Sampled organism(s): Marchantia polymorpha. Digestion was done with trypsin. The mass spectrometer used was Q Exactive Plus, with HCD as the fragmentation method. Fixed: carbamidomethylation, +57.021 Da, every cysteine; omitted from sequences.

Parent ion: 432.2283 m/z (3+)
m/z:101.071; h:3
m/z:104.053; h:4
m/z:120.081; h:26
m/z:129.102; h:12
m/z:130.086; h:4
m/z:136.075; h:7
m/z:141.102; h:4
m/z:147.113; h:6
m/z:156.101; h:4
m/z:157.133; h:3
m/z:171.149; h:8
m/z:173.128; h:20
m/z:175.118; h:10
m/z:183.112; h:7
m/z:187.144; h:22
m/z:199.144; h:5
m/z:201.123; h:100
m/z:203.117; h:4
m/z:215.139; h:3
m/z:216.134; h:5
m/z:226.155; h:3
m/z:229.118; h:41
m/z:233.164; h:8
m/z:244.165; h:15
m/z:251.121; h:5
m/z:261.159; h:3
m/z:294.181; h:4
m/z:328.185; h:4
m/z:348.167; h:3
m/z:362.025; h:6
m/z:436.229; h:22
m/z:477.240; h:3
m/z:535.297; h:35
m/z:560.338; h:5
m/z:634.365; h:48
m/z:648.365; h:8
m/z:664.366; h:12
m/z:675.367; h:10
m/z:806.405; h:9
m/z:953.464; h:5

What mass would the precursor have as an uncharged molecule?
It comes to 1293.663 Da, via (m/z − 1.00728) × 3.

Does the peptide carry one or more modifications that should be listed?
Modifications to report: none.

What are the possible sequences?
LDLFMDTSKPK
Match confidence: 99%

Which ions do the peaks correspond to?
147.11 y_1
244.17 y_2
560.34 y_5
675.37 y_6
806.41 y_7
477.24 y_8^2+
229.12 b_2
129.10 y_1-H2O
130.09 y_1-NH3
226.16 y_2-H2O
201.12 a_2
216.13 SK internal
233.16 LF-CO internal
261.16 LF internal
104.05 immonium M
120.08 immonium F

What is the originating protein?
C3H1-type domain-containing protein (Mp_1g05400, A0AAF6ALS9), residues 1090 to 1100 (shared; other genes: 1).

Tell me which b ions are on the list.
b2.

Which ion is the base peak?
The peak at m/z 201.123 belongs to a_2, i.e. the first 2 residues (LD), charge 1+, minus CO.

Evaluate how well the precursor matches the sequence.
theoretical_mz=432.2286; error=-0.6 ppm.